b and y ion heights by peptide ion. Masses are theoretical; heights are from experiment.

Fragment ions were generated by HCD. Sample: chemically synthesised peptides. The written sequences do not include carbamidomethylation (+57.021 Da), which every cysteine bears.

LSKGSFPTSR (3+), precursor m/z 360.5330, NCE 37
175.119/59 y1
201.123/9 b2
230.629/24 y4^2+
237.140/3 b5^2+
262.151/32 y2
363.199/100 y3
386.240/3 b4
460.251/85 y4
473.272/3 b5
607.320/5 y5
620.340/3 b6
694.352/5 y6
751.373/26 y7

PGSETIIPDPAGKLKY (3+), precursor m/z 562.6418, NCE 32
155.081/5 b2
182.081/15 y1
242.114/8 b3
310.176/8 y2
371.156/35 b4
388.737/100 y7^2+
423.260/3 y3
446.250/6 y8^2+
472.204/36 b5
494.777/47 y9^2+
551.319/5 y10^2+
585.288/73 b6
608.377/14 y5
698.372/26 b7
776.466/75 y7
795.425/2 b8
891.493/10 y8
910.452/6 b9
988.546/41 y9
1101.630/2 y10

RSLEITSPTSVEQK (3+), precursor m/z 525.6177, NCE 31
147.113/7 y1
243.637/1 b4^2+
244.140/1 b2
275.171/13 y2
350.703/10 b6^2+
357.224/10 b3
394.711/61 y7^2+
404.214/11 y3
438.227/6 y8^2+
486.267/100 b4
503.282/8 y4
590.314/33 y5
599.351/61 b5
691.362/34 y6
700.399/29 b6
787.431/36 b7
788.415/90 y7
875.447/22 y8
976.495/7 y9

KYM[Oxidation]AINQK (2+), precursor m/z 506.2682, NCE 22
147.113/24 y1
275.171/6 y2
292.166/8 b2
389.214/16 y3
439.201/6 b3
442.221/22 y7^2+
573.336/20 y5
623.322/22 b5
720.371/41 y6
737.365/27 b6
865.424/20 b7
883.434/100 y7

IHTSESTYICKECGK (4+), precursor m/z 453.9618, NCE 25
147.113/4 y1
204.134/2 y2
251.150/26 b2
284.640/6 b5^2+
328.156/2 b6^2+
352.198/9 b3
353.165/9 y8^3+
364.165/7 y3
386.848/5 y9^3+
391.170/39 y6^2+
415.858/2 y10^3+
439.230/11 b4
447.712/75 y7^2+
493.208/7 y4
529.244/100 y8^2+
568.273/24 b5
579.768/44 y9^2+
596.769/19 b10^2+
621.302/12 y5
623.284/40 y10^2+
655.305/9 b6
756.352/6 b7
781.333/26 y6
894.417/9 y7
919.416/2 b8

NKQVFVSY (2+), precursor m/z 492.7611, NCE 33
182.081/100 y1
243.145/12 b2
269.113/69 y2
309.174/1 b5^2+
371.204/7 b3
470.272/22 b4
617.341/27 b5
716.409/12 b6
803.441/3 b7

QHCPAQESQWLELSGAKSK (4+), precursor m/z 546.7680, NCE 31
147.113/10 y1
213.581/4 b3^2+
234.145/22 y2
245.653/2 y5^2+
262.108/26 b4^2+
266.125/26 b2
289.169/10 y6^2+
297.626/35 b5^2+
345.711/8 y7^2+
361.656/18 b6^2+
362.240/16 y3
373.545/1 y10^3+
410.232/9 y8^2+
426.155/100 b3
433.277/8 y4
466.774/24 y9^2+
469.693/7 b8^2+
490.298/43 y5
523.208/7 b4
533.722/4 b9^2+
559.814/45 y10^2+
577.330/95 y6
594.245/49 b5
623.843/9 y11^2+
626.762/4 b10^2+
667.359/35 y12^2+
683.304/1 b11^2+
690.414/74 y7
722.304/18 b6
731.880/33 y13^2+
795.910/10 y14^2+
819.457/87 y8
851.346/7 b7
932.541/51 y9
938.378/3 b8
1066.437/6 b9
1118.620/28 y10
1246.679/1 y11
1333.711/2 y12